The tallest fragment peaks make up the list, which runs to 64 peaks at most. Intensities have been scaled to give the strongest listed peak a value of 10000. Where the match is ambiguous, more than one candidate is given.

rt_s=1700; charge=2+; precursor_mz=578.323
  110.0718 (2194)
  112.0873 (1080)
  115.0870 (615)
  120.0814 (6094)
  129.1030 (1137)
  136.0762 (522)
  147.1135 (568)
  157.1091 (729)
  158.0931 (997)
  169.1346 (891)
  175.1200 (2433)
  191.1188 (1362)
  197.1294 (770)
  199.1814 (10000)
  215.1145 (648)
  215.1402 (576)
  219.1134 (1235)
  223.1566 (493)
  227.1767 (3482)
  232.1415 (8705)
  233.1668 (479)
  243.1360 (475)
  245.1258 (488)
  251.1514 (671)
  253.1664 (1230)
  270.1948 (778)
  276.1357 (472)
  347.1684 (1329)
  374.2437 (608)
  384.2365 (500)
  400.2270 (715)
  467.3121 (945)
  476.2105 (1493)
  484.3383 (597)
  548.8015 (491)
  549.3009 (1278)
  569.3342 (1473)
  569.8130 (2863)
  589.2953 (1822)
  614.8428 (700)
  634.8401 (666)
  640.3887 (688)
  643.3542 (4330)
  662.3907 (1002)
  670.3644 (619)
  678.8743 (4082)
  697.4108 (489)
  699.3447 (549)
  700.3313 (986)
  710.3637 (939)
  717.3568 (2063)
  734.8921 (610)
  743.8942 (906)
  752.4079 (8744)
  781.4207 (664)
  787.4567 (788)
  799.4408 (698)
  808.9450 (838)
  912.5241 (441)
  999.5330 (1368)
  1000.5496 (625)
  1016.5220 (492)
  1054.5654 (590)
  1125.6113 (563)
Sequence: RPNWLGGLSR (prob. 90%)
Formula: C51H82N18O13; Monoisotopic mass: 1154.6309 Da; Intensity explained: 11%; Backbone bonds with an ion: 3 of 9; Order not fixed by the main ion series: P2-G7, L8-S9
Interpreted peaks: 175.1200 (y1); 999.5330 (y9); 781.4207 (b7); 157.1091 (y1-H2O); 158.0931 (y1-NH3); 245.1258 (y2-NH3); 569.8130 (precursor-NH3 2+); 112.0873 (R-NH3 immonium)

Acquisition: The digest was prepared with trypsin. Fragmentation mode: HCD.